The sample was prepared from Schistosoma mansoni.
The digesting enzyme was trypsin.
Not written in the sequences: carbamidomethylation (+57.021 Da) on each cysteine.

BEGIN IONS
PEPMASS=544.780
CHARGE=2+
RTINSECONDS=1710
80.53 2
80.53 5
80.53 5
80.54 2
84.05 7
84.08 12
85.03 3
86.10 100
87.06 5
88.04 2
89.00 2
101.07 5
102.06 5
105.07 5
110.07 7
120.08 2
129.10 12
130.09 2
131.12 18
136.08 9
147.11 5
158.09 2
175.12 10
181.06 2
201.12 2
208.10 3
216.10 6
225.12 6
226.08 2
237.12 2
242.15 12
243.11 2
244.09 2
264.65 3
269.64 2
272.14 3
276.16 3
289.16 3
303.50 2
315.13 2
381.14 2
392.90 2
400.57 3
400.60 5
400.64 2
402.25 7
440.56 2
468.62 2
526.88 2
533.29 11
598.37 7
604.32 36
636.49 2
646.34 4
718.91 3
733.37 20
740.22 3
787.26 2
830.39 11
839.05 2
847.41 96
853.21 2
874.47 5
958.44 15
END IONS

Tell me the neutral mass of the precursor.
Take the m/z, subtract 1.00728, multiply what remains by 2, and you get 1087.545 Da.

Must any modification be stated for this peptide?
No, none.

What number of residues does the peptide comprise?
It has 9 residues.

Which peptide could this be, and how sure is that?
IQNEAMLNR
Probability: 99%
Could also be: none in contention

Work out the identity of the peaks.
84.05 (immonium E-H2O) | 86.10 (immonium L/I) | 87.06 (immonium N) | 101.07 (immonium Q) | 102.06 (immonium E) | 158.09 (y1-NH3) | 175.12 (y1) | 216.10 (int(NE-CO)) | 225.12 (b2-NH3) | 226.08 (int(NE-H2O)) | 242.15 (b2) | 243.11 (int(QN)) | 244.09 (int(NE)) | 272.14 (y2-NH3) | 289.16 (y2) | 315.13 (int(NEA)) | 402.25 (y3) | 533.29 (y4) | 604.32 (y5) | 733.37 (y6) | 830.39 (y7-NH3) | 847.41 (y7) | 958.44 (y8-NH3)

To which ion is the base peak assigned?
It is immonium L/I at m/z 86.10: the immonium ion of leucine or isoleucine.